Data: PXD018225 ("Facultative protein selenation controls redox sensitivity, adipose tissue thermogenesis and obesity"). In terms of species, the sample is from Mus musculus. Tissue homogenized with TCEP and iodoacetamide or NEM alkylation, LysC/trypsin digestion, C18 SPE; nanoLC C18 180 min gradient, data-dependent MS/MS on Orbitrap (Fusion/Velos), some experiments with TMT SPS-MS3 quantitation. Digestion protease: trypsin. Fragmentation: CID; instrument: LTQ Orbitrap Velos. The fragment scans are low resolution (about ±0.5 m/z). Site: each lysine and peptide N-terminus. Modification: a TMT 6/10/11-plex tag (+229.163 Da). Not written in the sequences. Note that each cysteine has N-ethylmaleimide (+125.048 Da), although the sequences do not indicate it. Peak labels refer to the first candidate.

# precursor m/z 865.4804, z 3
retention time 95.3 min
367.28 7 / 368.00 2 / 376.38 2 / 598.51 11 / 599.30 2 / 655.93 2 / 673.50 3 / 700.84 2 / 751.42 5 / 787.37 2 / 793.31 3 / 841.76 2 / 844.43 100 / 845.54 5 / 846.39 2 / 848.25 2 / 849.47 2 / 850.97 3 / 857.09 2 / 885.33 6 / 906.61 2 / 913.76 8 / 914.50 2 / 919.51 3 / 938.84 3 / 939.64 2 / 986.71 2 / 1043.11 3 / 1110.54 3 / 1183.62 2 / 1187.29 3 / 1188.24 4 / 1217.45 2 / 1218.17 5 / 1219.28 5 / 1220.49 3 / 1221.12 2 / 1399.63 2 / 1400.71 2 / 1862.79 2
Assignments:
y1 +K 376.38
y2²⁺ +K 367.28
y4 +AD 919.51
y6²⁺ +YI 598.51
y14³⁺ 751.42
b9 1399.63
b14²⁺ 1110.54
a4 787.37
b9 isotope 1400.71
First choice: LM[Oxidation]CPQEIVDYIADKK
Estimated confidence: highly likely
Mods: oxidation on M2
Theoretical neutral mass: 2593.4104 Da
Bonds covered: 5 of 14
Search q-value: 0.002
Source protein: Acyl carrier protein, mitochondrial (Ndufab1, Q9CR21)
Precursor neutral mass: 2593.419 Da